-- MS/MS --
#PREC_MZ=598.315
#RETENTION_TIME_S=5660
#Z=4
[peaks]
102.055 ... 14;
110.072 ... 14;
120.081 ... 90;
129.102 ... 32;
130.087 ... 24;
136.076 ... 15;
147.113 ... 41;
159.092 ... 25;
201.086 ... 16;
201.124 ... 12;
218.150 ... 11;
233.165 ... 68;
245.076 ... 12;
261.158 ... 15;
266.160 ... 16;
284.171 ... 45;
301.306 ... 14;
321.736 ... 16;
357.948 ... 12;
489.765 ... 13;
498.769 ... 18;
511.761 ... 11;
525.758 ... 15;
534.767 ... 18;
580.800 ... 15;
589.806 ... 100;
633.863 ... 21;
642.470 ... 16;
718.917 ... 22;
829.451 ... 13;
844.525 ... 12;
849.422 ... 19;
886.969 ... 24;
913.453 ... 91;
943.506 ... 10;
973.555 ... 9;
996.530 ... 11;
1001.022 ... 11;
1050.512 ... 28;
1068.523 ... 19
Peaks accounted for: y1 at 147.113 | y5 at 642.470 | y5 2+ at 321.736 | y7 at 844.525 | y8 at 973.555 | y13 2+ at 829.451 | y14 2+ at 886.969 | y15 2+ at 943.506 | y16 2+ at 1001.022 | b2 at 261.158 | y1-H2O at 129.102 | y1-NH3 at 130.087 | a2 at 233.165 | imm E at 102.055 | imm F at 120.081 | imm W at 159.092
Peptide matches: {"FIEDLDENRVWESDIRILK": 0.99}
Share of listed intensity explained: 43%
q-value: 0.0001
Protein: Interleukin-1 receptor accessory protein-like 1 (Il1rapl1, P59823)
Location: 289-307
Protein's organism: Mus musculus
Measured neutral mass: 2389.231 Da

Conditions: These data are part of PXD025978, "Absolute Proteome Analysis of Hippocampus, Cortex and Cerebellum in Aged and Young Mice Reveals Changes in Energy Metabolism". The sample material stems from Mus musculus. Digested with trypsin. Fragmentation was carried out by HCD, with Q Exactive HF as the instrument.